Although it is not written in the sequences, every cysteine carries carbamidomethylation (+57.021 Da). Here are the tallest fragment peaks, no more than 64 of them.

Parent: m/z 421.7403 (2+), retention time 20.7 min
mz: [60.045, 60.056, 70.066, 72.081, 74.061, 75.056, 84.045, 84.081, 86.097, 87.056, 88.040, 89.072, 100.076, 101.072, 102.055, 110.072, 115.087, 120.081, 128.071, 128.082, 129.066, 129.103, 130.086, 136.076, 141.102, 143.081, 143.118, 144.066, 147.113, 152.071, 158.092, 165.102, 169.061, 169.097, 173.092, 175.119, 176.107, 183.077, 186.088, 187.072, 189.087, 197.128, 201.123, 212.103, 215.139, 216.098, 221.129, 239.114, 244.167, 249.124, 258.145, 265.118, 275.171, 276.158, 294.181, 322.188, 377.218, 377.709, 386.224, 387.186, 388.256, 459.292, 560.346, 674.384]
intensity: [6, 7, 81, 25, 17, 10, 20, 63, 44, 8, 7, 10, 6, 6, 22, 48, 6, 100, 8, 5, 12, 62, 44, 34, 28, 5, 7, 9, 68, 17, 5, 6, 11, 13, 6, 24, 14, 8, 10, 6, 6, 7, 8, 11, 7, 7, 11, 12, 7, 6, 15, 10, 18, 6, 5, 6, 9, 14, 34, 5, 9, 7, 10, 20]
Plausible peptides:
1. APNTAIGAK, probability 0.99
Mods: none; Theoretical neutral mass: 841.4658 Da; Precursor error: +0.3 ppm; Share of listed intensity explained: 50%; Bond coverage: 7 of 8; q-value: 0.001; Species: Caenorhabditis elegans; Precursor neutral mass: 841.466 Da
Peak annotations: 70.066 (immonium P), 74.061 (immonium T), 84.081 (immonium K-17), 86.097 (immonium L/I), 87.056 (immonium N), 129.103 (y1-18), 130.086 (y1-17), 141.102 (a2), 147.113 (y1), 169.097 (b2), 201.123 (y2-17), 258.145 (y3-17), 275.171 (y3), 377.218 (y8-18^2), 377.709 (y8-17^2), 386.224 (y8^2), 388.256 (y4), 459.292 (y5), 560.346 (y6), 674.384 (y7)

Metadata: Species in the dataset: Caenorhabditis elegans and Homo sapiens. The sample was digested using trypsin. Note that the data were acquired on Q Exactive HF with HCD fragmentation.